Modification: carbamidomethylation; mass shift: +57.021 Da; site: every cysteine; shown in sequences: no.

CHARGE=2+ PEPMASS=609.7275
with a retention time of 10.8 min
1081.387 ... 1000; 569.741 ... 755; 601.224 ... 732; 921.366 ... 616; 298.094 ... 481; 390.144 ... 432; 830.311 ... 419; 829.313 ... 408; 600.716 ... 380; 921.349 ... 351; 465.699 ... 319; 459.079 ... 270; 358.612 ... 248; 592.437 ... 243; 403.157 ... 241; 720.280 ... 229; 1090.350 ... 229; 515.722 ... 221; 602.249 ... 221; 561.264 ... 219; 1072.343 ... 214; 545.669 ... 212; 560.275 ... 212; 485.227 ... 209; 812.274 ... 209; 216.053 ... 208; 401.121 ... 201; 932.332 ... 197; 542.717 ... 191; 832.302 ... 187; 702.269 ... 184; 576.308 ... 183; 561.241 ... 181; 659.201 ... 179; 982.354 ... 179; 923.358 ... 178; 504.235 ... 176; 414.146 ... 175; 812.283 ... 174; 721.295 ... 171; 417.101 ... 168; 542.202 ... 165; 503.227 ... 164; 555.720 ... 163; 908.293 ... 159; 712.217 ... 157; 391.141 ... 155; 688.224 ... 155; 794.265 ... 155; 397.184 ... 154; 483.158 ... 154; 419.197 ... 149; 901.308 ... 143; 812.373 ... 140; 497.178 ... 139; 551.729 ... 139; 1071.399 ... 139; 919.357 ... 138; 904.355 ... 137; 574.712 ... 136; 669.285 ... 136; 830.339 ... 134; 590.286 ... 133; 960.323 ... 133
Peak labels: 390.144 [y2], 503.227 [y3], 720.280 [y5], 921.349 [y7], 1081.387 [y8], 298.094 [b2], 659.201 [b5], 358.612 [b6^2], 829.313 [b7], 1072.343 [b8], 812.283 [b7-NH3], 600.716 [parent-H2O^2], 414.146 [GLY(+79.97) internal], 830.311 [b7 isotope]
What it could be:
* HCSNCGLY(+79.97)K (high, 99%)
Modifications: phosphorylation on Y8
Molecular formula: C46H72N15O18PS2
Mass error: +3.7 ppm
Cleavages seen: 7 of 8
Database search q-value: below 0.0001
Neutral mass: 1217.440 Da
Stretches of unproven order: S3-N4

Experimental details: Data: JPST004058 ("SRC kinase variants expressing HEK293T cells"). The sample was taken from Homo sapiens. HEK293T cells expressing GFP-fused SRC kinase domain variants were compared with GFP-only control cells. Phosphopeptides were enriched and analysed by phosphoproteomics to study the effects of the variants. Experimental condition: strain: HEK293T; material: cell lysate; extract: TiO2 phosphopeptide enrichment. The proteins had been digested by trypsin.